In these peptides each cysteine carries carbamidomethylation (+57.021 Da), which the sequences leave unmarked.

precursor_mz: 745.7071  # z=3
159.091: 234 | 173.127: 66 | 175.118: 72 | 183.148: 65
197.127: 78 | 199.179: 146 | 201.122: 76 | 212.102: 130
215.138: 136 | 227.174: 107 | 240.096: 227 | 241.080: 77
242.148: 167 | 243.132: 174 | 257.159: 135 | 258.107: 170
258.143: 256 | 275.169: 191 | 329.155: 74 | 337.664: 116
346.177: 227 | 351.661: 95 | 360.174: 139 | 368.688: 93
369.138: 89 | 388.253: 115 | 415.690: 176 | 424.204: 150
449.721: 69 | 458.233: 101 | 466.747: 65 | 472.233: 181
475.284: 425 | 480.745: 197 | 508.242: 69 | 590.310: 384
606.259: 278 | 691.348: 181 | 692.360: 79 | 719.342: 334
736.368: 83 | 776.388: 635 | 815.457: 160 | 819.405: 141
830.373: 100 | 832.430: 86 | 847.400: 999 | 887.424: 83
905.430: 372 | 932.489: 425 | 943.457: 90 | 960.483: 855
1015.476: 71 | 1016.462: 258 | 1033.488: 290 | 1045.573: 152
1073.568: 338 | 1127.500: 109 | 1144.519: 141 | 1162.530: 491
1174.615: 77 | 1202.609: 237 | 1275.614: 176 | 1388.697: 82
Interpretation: GDRYNLQLLEQEWDSLQK - confident
PTMs: none
Molecular formula: C98H151N27O33
Intensity explained: 87%
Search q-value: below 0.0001
Protein: Desmoplakin (DSP, A0A671Y523)
Taxon: Sparus aurata
Residues the ladder does not order: G1-R3, Y4-N5, Q17-K18
Peak labels:
  159.091 imm(W)
  173.127 internal SL-CO
  199.179 internal LL-CO
  201.122 internal SL
  215.138 internal LE-CO
  227.174 internal LL
  240.096 internal EQ-H2O
  242.148 internal LQ
  243.132 internal LE
  257.159 y2-H2O
  258.107 internal EQ
  258.143 y2-NH3
  275.169 y2
  329.155 b3
  351.661 b6-NH3++
  360.174 b6++
  388.253 y3
  415.690 b7-NH3++
  424.204 b7++
  472.233 b8-NH3++
  475.284 y4
  480.745 b8++
  508.242 y8-H2O++
  590.310 y5
  606.259 b5
  691.348 a6
  719.342 b6
  776.388 y6
  819.405 a7
  830.373 b7-NH3
  847.400 b7
  887.424 y7-H2O
  905.430 y7
  932.489 a8
  943.457 b8-NH3
  960.483 b8
  1015.476 y8-H2O
  1016.462 y8-NH3
  1033.488 y8
  1045.573 a9
  1073.568 b9
  1144.519 y9-H2O
  1162.530 y9
  1174.615 a10
  1202.609 b10
  1275.614 y10
  1388.697 y11

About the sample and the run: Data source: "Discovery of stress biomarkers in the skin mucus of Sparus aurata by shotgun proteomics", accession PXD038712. Sample organism: Sparus aurata. Sample details: material: skin mucus; treatment: hypoxia. The digest was prepared with trypsin. MS instrument: Q Exactive.